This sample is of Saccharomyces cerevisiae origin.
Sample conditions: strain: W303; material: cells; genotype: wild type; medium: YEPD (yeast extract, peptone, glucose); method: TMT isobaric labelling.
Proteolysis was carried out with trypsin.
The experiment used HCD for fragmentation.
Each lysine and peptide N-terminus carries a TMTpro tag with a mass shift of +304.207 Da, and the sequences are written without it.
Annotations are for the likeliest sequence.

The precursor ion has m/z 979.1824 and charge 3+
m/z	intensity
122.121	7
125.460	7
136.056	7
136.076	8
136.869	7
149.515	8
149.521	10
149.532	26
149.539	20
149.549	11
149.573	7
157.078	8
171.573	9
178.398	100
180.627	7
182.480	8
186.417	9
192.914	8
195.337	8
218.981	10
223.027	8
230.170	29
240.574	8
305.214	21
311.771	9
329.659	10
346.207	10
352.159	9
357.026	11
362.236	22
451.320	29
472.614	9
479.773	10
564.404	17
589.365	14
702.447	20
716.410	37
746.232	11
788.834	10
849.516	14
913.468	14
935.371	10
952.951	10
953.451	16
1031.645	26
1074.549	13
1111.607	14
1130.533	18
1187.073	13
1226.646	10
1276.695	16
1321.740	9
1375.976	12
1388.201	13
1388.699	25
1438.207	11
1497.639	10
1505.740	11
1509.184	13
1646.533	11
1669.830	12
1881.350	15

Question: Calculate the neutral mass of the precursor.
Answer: 2934.525 Da, obtained as 3 × (m/z − 1.00728).

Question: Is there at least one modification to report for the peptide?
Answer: No, none to report.

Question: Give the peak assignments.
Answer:
mz,ion
136.076,Y immonium
305.214,intact tag
362.236,b1
451.320,y1
564.404,y2
589.365,b4
702.447,b5
716.410,y9^2+
849.516,b6
952.951,b14^2+
953.451,b14^2+ isotope
1031.645,y6
1111.607,b8
1226.646,b9

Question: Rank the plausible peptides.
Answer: {"GIGGIFFDDYDERDPQEILK": "very strong"}

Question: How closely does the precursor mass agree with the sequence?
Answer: The error is -0.2 ppm, given a calculated m/z of 979.1826.

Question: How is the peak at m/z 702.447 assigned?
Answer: m/z 702.447 is identified as b5, representing the first 5 residues (GIGGI), charge 1+.

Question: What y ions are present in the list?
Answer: y1, y2, y6 and y9.

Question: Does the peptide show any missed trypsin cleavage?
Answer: 1 found, after R13.